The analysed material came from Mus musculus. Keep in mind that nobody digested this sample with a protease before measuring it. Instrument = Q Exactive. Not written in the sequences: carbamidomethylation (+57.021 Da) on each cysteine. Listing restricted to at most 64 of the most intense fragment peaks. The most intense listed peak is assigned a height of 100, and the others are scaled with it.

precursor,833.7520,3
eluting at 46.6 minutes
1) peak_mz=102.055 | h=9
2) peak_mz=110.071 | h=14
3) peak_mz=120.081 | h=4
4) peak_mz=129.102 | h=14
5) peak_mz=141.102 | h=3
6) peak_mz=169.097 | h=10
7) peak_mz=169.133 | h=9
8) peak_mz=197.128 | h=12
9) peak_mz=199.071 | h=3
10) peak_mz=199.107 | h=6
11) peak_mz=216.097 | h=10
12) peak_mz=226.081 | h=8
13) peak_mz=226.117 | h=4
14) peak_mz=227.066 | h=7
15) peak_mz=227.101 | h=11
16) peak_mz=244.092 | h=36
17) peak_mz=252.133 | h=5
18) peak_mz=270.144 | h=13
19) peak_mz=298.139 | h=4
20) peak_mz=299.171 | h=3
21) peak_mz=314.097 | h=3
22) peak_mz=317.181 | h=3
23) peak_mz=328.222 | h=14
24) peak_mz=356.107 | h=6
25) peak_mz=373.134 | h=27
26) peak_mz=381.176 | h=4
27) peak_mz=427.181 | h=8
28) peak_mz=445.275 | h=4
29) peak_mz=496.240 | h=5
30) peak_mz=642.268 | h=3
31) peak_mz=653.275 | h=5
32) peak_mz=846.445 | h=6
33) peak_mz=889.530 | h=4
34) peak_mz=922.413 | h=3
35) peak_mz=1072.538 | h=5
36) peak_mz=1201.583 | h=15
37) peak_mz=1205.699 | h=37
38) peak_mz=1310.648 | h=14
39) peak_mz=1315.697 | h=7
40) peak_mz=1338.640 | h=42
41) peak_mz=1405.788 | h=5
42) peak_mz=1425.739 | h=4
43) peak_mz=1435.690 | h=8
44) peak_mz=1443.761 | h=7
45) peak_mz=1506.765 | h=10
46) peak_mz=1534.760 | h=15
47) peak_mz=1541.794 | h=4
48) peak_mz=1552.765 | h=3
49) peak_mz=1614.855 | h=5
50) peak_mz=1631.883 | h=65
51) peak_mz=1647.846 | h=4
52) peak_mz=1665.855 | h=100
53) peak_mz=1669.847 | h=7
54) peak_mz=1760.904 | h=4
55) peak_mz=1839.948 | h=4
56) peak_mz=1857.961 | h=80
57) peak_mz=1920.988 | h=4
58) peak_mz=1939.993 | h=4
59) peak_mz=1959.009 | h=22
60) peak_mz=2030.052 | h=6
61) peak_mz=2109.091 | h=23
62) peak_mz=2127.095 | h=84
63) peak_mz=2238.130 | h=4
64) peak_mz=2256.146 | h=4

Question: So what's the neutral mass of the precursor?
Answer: First m/z − 1.00728, then × 3: 2498.234 Da.

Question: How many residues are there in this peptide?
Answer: 23 residues long.

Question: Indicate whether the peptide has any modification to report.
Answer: No modification to report.

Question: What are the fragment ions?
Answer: 102.055 is imm E; 141.102 is int(PA-CO); 169.097 is int(PA); 199.107 is int(TP); 216.097 is a2; 226.081 is b2-H2O; 227.066 is b2-NH3; 227.101 is int(EP); 244.092 is b2; 252.133 is int(PAT-H2O); 270.144 is int(PAT); 298.139 is int(EPA); 299.171 is y3-H2O; 317.181 is y3; 356.107 is b3-NH3; 373.134 is b3; 427.181 is int(EEPA); 445.275 is y4; 496.240 is int(PATPE); 642.268 is b6; 653.275 is int(PEPEAE); 1205.699 is y11; 1405.788 is y13; 1614.855 is y15-NH3; 1631.883 is y15; 1760.904 is y16; 1839.948 is y17-H2O; 1857.961 is y17; 1959.009 is y18; 2030.052 is y19; 2109.091 is y20-H2O; 2127.095 is y20; 2238.130 is y21-H2O; 2256.146 is y21

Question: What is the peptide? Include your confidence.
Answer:
* NEEPATPEPEAEPPRAPELKQGL, near certain, 99%

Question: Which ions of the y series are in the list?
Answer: y3, y4, y11, y13, y15, y16, y17, y18, y19, y20 and y21.

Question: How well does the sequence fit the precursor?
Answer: Referenced to the computed m/z of 833.7502, the error is +2.1 ppm.

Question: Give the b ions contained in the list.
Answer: b2, b3 and b6.